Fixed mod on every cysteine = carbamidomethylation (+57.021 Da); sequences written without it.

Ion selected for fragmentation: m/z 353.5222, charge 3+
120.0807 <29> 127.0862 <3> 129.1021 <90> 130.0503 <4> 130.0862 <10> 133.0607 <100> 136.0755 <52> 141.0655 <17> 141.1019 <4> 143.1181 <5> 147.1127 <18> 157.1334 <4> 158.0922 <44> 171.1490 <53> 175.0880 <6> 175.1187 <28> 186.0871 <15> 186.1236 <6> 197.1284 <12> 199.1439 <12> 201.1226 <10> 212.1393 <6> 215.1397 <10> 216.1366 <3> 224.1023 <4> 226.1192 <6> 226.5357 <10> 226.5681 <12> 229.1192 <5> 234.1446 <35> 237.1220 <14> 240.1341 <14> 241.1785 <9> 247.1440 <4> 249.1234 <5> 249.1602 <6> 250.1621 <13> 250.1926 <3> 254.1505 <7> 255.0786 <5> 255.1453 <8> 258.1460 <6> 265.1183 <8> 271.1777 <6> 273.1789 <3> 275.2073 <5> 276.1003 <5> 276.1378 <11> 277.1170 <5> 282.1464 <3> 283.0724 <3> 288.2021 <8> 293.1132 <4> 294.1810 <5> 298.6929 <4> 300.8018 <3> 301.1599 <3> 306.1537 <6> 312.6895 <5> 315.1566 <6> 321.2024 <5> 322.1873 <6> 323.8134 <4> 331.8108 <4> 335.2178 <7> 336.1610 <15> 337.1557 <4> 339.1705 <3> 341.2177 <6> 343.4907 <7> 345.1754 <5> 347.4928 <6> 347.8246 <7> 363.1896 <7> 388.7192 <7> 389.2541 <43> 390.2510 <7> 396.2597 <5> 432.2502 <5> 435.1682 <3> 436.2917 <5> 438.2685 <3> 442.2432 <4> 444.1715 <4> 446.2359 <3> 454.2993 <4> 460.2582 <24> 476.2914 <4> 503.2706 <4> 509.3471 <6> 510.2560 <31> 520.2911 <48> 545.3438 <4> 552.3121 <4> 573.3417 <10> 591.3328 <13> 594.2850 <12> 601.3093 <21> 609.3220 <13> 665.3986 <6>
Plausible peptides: {"TYEINYKK": "highly likely, 90%"}
Modifications: none
Elemental formula: C49H75N11O15
Calculated mass: 1057.5444 Da
Precursor mass error: +0.3 ppm
Matched intensity: 18%
Bonds covered: 6 of 7
From protein: Fe-S oxidoreductase (Ferpe_0955, H9UC22)
Position in protein: 357-364
Protein's organism: Fervidobacterium pennivorans
Precursor neutral mass: 1057.545 Da
Interpreted peaks: 147.1127 is y1, 275.2073 is y2, 438.2685 is y3, 552.3121 is y4, 665.3986 is y5, 265.1183 is b2, 129.1021 is y1-18, 130.0862 is y1-17, 388.7192 is y6-18^2, 237.1220 is a2, 136.0755 is Imm-Y

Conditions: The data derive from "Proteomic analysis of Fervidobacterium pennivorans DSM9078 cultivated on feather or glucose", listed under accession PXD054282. Sample: Fervidobacterium pennivorans DSM 9078. The sample: strain: DSM 9078; genome: CP003260. The proteins underwent trypsin digestion. Measured on Orbitrap Exploris 480.